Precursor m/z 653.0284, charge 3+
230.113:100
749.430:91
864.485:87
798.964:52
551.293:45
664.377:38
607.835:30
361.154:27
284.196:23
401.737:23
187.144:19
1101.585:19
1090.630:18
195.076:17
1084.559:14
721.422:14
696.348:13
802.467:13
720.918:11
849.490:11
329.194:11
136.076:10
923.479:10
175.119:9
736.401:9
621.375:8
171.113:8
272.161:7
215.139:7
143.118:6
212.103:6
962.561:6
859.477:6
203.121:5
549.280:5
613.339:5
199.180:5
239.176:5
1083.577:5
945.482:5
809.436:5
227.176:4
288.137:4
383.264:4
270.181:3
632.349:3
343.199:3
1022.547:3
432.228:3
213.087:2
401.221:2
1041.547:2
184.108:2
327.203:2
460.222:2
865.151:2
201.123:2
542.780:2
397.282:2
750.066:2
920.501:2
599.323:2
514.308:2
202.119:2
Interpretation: TQMVGLLLPSDFLGRPGR [99%]
Elemental formula: C87H145N25O24S | Monoisotopic mass: 1956.0615 Da | Intensity explained: 73% | Bonds covered: 10 of 17 | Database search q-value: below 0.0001 | Protein: Putative transcriptional regulator, Crp/Fnr family (Pden_1850, A1B353) | Organism: Paracoccus denitrificans | Neutral mass: 1956.063 Da | Order not fixed by the main ion series: T1-Q2, P9-D11, F12-R15, P16-G17
Identified fragments: 175.12 (y1), 199.18 (LL-CO internal), 202.12 (a2), 212.10 (b2-H2O), 213.09 (b2-NH3), 227.18 (LL internal), 230.11 (b2), 270.18 (VGL internal), 288.14 (MVG internal), 329.19 (y3), 361.15 (b3), 397.28 (GLLL internal), 401.22 (MVGL internal), 401.74 (y7 2+), 432.23 (a4), 460.22 (b4), 542.78 (y10-NH3 2+), 551.29 (y10 2+), 599.32 (y11-NH3 2+), 607.84 (y11 2+), 664.38 (y12 2+), 720.92 (y13 2+), 721.42 (y13 2+ M+1), 749.43 (y14 2+), 798.96 (y15 2+), 802.47 (y7), 864.49 (y16 2+), 1083.58 (y10-H2O), 1084.56 (y10-NH3), 1101.59 (y10)
Likely co-fragmented peptide: GILVNIFGGIM(+15.99)R (2+, m/z 653.37): 171.11 (b2), 284.20 (b3), 383.26 (b4), 549.28 (y5), 696.35 (y6), 809.44 (y7), 923.48 (y8), 1022.55 (y9)

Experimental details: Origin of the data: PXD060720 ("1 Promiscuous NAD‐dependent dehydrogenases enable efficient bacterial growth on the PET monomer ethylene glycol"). This sample is of Paracoccus denitrificans SD1 origin. Sample conditions: material: cells. The enzyme used for digestion was trypsin. Instrument used: Orbitrap Exploris 480. Fragmentation used: HCD.